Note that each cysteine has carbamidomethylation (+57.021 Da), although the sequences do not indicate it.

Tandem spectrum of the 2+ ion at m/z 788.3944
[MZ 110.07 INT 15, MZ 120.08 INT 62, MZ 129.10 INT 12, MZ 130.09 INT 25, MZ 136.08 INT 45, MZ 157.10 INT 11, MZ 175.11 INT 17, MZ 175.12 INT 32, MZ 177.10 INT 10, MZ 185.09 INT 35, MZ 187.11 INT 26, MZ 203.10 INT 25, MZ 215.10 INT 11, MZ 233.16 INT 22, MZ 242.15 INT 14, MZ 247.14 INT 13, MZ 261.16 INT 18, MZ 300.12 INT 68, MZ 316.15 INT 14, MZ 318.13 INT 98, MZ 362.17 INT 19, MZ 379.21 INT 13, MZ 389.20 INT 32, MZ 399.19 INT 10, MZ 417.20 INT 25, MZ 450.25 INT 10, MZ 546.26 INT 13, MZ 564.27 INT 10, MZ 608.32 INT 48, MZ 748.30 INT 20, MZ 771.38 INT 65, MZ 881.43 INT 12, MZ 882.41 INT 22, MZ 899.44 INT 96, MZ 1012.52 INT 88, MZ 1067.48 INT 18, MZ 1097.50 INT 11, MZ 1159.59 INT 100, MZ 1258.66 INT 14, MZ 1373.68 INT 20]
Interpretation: TTDVFIQYGTAGFR (0.99)
Intensity explained: 90%; Bond coverage: 10 of 13; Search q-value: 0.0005; Protein match: Phosphoacetylglucosamine mutase (LOC118270446, A0A9R0EXN3); Position in protein: 20-33; Species: Spodoptera frugiperda; Measured neutral mass: 1574.774 Da; Residues whose order the peaks leave open: G9-T10, G12-F13
Explained peaks:
[MZ 110.07 INT 15 n/a, MZ 120.08 INT 62 Imm-F, MZ 129.10 INT 12 n/a, MZ 130.09 INT 25 n/a, MZ 136.08 INT 45 Imm-Y, MZ 157.10 INT 11 n/a, MZ 175.11 INT 17 a2, MZ 175.12 INT 32 y1, MZ 177.10 INT 10 n/a, MZ 185.09 INT 35 b2-H2O, MZ 187.11 INT 26 DV-CO internal, MZ 203.10 INT 25 b2, MZ 215.10 INT 11 DV internal, MZ 233.16 INT 22 FI-CO internal, MZ 242.15 INT 14 IQ internal, MZ 247.14 INT 13 VF internal, MZ 261.16 INT 18 FI internal, MZ 300.12 INT 68 b3-H2O, MZ 316.15 INT 14 TDV internal, MZ 318.13 INT 98 b3, MZ 362.17 INT 19 DVF internal, MZ 379.21 INT 13 y3, MZ 389.20 INT 32 a4, MZ 399.19 INT 10 b4-H2O, MZ 417.20 INT 25 b4, MZ 450.25 INT 10 y4, MZ 546.26 INT 13 b5-H2O, MZ 564.27 INT 10 b5, MZ 608.32 INT 48 y6, MZ 748.30 INT 20 n/a, MZ 771.38 INT 65 y7, MZ 881.43 INT 12 y8-H2O, MZ 882.41 INT 22 y8-NH3, MZ 899.44 INT 96 y8, MZ 1012.52 INT 88 y9, MZ 1067.48 INT 18 n/a, MZ 1097.50 INT 11 n/a, MZ 1159.59 INT 100 y10, MZ 1258.66 INT 14 y11, MZ 1373.68 INT 20 y12]

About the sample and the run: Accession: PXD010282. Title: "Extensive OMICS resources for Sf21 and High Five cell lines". Species listed for the study: Spodoptera frugiperda and Trichoplusia ni. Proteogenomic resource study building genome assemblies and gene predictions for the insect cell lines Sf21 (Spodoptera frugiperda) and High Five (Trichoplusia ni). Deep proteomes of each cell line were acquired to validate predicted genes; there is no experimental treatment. The sample was digested using trypsin. Charge deconvolution was applied to those fragments whose charge was readable.